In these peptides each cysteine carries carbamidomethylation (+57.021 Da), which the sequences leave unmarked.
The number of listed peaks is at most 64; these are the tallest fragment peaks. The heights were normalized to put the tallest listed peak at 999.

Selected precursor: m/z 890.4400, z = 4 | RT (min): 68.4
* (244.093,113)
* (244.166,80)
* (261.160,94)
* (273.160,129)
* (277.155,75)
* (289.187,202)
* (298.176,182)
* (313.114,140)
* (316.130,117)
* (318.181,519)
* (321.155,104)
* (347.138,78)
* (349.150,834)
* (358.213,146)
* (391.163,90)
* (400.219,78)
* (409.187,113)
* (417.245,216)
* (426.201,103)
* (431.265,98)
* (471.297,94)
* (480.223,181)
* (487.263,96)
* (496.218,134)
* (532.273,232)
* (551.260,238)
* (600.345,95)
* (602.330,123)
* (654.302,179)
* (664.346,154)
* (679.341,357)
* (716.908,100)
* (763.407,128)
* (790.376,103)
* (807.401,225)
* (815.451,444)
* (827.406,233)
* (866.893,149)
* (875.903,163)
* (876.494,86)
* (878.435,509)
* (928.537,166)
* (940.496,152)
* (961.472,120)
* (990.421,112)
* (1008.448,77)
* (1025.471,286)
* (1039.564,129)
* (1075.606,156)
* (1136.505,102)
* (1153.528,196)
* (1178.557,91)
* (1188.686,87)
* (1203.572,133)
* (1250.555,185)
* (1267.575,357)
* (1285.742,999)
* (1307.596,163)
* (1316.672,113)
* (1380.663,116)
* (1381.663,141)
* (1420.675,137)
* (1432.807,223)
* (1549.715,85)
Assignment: GLFLNDKDM[+15.9949]QEIENSITTLLNQM[+15.9949]AQFDQAAK
Confidence: strong
Other candidates: -
Precursor mass error: +8.2 ppm | Share of listed intensity explained: 47% | Bond coverage: 17 of 30 | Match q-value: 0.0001 | From protein: PpiC-type peptidyl-prolyl cis-trans isomerase (Cthe_2633, A3DIQ3) | Location: 115-145 | Neutral mass: 3557.731 Da
Peak assignments: 244.093 is EN internal, 261.160 is LF internal, 289.187 is y3, 318.181 is b3, 347.138 is QM[+15.9949]A internal, 391.163 is KDM[+15.9949] internal, 400.219 is y4-17, 417.245 is y4, 431.265 is b4, 532.273 is y5, 654.302 is b11^2, 679.341 is y6, 790.376 is y7-17, 807.401 is y7, 866.893 is b15-18^2, 875.903 is b15^2, 878.435 is y8, 961.472 is y9-64, 1008.448 is y9-17, 1025.471 is y9, 1136.505 is y10-17, 1153.528 is y10, 1178.557 is b10, 1203.572 is y11-64, 1250.555 is y11-17, 1267.575 is y11, 1307.596 is b11, 1380.663 is y12, 1381.663 is y12 13C, 1420.675 is b12, 1549.715 is b13

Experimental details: Experimental condition: organism: SEM1b microbial consortium (Ruminiclostridium thermocellum, Coprothermobacter proteolyticus, Methanothermobacter thermautotrophicus and others); material: cells from culture; medium: spruce cellulose medium; time: 23 h. The sample was digested using trypsin. MS2 spectra: HCD, acquired on Q Exactive.